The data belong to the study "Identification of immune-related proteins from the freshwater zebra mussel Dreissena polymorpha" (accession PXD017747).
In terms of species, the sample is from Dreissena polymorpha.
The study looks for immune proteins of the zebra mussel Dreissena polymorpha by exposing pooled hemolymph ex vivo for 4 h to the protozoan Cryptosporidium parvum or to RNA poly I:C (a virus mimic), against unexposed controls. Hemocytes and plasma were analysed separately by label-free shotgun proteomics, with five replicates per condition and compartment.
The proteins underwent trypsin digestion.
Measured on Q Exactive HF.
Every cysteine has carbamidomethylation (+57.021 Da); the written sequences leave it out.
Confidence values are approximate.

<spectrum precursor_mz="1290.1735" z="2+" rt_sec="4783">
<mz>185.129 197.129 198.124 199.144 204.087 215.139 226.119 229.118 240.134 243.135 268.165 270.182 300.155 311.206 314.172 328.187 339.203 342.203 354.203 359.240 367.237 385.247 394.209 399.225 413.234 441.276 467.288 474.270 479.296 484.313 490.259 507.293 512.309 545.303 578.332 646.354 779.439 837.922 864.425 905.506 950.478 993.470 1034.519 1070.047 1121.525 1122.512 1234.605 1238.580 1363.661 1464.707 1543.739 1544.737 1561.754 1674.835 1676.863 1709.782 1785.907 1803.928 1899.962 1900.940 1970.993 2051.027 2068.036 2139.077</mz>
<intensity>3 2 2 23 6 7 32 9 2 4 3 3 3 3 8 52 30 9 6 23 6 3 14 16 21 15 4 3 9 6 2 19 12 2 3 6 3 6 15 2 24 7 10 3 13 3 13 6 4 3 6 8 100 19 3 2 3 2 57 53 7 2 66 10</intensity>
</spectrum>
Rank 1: VVEIAPAPQLPTEIQESMTADAIR, 99%
Modifications: none
Elemental formula: C112H187N29O38S
Mass error: +0.5 ppm
Explained intensity: 81%
Cleavages seen: 18 of 23
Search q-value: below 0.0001
Protein's organism: Dreissena polymorpha
Residues the ladder does not order: P8-Q9, S17-M18, A22-R24
Fragment ions:
359.240 → y3 +AIR
474.270 → y4 +D
545.303 → y5 +A
646.354 → y6 +T
864.425 → y8 +SM
993.470 → y9 +E
1121.525 → y10 +Q
1234.605 → y11 +I
1363.661 → y12 +E
1464.707 → y13 +T
1561.754 → y14 +P
1674.835 → y15 +L
837.922 → y15++
1899.962 → y17 +PQ
950.478 → y17++
1970.993 → y18 +A
2068.036 → y19 +P
1034.519 → y19++
2139.077 → y20 +A
1070.047 → y20++
199.144 → b2 +VV
328.187 → b3 +E
441.276 → b4 +I
512.309 → b5 +A
905.506 → b9
1543.739 → y14-H2O
1544.737 → y14-NH3
2051.027 → y19-NH3
1785.907 → b17-NH3
484.313 → a5
185.129 → internal IA
198.124 → internal PQ-CO
215.139 → internal EI-CO
226.119 → internal PQ
229.118 → internal VE
240.134 → internal APA
243.135 → internal EI
300.155 → internal DAI
314.172 → internal EIA
339.203 → internal PQL
342.203 → internal VEI
394.209 → internal PAPQ
507.293 → internal PAPQL